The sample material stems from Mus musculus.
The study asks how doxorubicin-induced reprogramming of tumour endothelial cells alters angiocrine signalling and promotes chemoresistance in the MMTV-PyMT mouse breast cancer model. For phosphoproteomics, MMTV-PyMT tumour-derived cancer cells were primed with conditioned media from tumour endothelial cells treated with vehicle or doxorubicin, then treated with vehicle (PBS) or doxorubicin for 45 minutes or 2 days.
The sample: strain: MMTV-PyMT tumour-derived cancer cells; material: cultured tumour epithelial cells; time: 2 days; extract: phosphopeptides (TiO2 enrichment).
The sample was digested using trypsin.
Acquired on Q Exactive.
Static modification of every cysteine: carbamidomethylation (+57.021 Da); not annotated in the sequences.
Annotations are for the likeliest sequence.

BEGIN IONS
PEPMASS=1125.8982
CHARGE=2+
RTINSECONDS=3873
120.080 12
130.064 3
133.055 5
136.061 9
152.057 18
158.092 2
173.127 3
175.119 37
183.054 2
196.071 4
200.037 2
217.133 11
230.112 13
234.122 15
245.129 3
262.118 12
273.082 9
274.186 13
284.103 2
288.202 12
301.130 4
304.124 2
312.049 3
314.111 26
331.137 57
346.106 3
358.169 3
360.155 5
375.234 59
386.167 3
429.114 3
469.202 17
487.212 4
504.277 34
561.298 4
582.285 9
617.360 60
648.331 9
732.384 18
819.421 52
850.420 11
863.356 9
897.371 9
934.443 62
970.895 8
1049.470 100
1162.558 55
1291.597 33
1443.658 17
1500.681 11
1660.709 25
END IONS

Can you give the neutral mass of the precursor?
M = (m/z − 1.00728) × 2 = 2249.782 Da.

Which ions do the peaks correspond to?
* 120.080 = immonium F
* 158.092 = y1-NH3+
* 175.119 = y1+
* 234.122 = a2+
* 262.118 = b2+
* 288.202 = y2+
* 331.137 = b3-H3PO4+
* 375.234 = y3+
* 429.114 = b3+
* 504.277 = y4+
* 617.360 = y5+
* 732.384 = y6+
* 819.421 = y7+
* 934.443 = y8+
* 1049.470 = y9+
* 1162.558 = y10+
* 1291.597 = y11+

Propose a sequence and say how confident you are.
NFS[Phospho]CGS[Phospho]M[Oxidation]ELDDSDLESLR
Est. probability: 99%